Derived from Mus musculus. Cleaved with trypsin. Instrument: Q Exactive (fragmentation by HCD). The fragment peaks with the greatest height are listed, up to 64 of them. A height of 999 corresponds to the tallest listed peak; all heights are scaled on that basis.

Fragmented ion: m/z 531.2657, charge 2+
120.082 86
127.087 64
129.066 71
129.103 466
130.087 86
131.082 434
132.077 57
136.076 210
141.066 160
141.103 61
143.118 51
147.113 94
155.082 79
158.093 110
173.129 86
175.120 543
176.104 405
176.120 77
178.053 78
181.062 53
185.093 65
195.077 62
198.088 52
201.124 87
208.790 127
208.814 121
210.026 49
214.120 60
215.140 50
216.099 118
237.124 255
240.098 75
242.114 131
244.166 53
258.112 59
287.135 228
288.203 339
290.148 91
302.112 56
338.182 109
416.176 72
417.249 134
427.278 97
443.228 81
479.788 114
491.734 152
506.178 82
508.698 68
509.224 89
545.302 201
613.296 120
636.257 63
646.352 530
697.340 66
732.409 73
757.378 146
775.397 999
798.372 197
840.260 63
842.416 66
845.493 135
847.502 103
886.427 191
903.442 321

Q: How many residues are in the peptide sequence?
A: Number of residues: 8.

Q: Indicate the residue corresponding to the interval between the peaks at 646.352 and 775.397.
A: They sit 129.045 apart, and that matches glutamate (E) (residue mass 129.043).

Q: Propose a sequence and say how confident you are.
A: (+57.02)-TQETQEIR
Estimated probability: 90%

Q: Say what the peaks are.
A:
mz,ion
131.082,a1
158.093,y1-NH3
175.120,y1
287.135,b2
288.203,y2
416.176,b3
417.249,y3
443.228,y7-H2O^2
545.302,y4
646.352,y5
757.378,y6-H2O
775.397,y6
886.427,y7-NH3
903.442,y7

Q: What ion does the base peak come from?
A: That's y6 at m/z 775.397, in other words the last 6 residues (ETQEIR), charge 1+.

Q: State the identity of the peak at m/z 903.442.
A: m/z 903.442 is assigned as y7, that is, the last 7 residues (QETQEIR), charge 1+.

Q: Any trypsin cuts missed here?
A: Zero.